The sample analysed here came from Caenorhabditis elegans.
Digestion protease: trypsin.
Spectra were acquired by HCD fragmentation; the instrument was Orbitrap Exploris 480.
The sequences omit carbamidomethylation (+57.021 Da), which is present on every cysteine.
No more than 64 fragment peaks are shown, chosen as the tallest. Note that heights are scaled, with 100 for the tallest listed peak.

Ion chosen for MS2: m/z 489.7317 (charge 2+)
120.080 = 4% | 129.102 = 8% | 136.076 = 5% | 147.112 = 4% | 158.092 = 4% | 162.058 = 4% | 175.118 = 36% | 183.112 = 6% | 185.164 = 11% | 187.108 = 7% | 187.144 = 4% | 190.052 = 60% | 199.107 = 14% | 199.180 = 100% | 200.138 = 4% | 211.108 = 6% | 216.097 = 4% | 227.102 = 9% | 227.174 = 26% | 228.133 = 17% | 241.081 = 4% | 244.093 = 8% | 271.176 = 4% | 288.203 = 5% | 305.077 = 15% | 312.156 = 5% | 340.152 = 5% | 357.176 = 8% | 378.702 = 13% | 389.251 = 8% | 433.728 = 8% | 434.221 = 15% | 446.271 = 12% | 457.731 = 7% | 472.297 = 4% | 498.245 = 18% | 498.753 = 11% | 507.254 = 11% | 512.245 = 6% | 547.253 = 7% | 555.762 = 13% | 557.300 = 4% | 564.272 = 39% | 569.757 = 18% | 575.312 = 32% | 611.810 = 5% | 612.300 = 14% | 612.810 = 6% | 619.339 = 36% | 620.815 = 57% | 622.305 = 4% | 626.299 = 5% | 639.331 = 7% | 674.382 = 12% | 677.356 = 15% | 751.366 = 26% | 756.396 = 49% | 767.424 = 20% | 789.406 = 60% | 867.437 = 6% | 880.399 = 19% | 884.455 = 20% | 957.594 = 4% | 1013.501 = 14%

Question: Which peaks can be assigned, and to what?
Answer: 175.12: y1 +R | 446.27: y4 +TAV | 575.31: y5 +E | 674.38: y6 +V | 789.41: y7 +D | 190.05: b1 +(+42.01)-M(+15.99) | 305.08: b2 +D | 158.09: y1-NH3 | 557.30: y5-H2O | 241.08: b2-CH4SO | 162.06: a1 | 457.73: precursor-CH4SO²⁺

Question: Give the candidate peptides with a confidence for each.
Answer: (+42.01)-M(+15.99)DVETAVR
Certainty: very strong

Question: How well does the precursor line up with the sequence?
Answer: Theory gives m/z 489.7317; the error is then +0.1 ppm.

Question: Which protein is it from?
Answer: Ubiquitin carboxyl-terminal hydrolase (usp-5, A0A8D9I6U5), residues 1 to 8.